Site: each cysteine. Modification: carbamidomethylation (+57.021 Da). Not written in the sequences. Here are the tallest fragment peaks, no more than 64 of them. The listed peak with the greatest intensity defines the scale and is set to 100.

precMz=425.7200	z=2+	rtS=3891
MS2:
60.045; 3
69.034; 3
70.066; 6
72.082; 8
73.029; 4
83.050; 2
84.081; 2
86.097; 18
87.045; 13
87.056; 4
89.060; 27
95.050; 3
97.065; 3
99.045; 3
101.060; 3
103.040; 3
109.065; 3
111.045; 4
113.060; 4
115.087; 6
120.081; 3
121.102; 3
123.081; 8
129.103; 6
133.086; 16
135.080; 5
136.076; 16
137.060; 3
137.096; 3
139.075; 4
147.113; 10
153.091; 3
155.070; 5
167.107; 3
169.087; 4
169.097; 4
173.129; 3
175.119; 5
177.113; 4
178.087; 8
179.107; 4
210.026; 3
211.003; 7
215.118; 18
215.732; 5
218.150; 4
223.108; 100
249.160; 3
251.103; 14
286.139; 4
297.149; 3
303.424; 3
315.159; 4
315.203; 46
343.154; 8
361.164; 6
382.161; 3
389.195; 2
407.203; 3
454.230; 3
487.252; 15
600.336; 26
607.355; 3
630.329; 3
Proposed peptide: SYLGDPAK
Conf.: 0.95
PTMs: none
Calculated monoisotopic mass: 849.4232 Da
Error: +2.6 ppm
Share of listed intensity explained: 52%
Backbone bonds with an ion: 5 of 7
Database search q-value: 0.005
Observed mass: 849.425 Da
Order not fixed by the main ion series: S1-Y2, G4-D5
Matched peaks: 60.05 (a1), 70.07 (imm. P), 84.08 (imm. K-NH3), 86.10 (imm. L/I), 129.10 (y1-H2O), 136.08 (imm. Y), 147.11 (y1), 169.10 (internal PA), 218.15 (y2), 223.11 (a2), 251.10 (b2), 286.14 (internal LGD), 315.20 (y3), 487.25 (y5), 600.34 (y6)

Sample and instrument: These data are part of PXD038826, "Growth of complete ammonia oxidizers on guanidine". Species of origin: Candidatus Nitrospira inopinata. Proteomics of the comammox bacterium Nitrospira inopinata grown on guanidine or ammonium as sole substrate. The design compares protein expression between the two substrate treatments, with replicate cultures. Digested with trypsin. Instrument used: Q Exactive HF. Fragmentation used: HCD.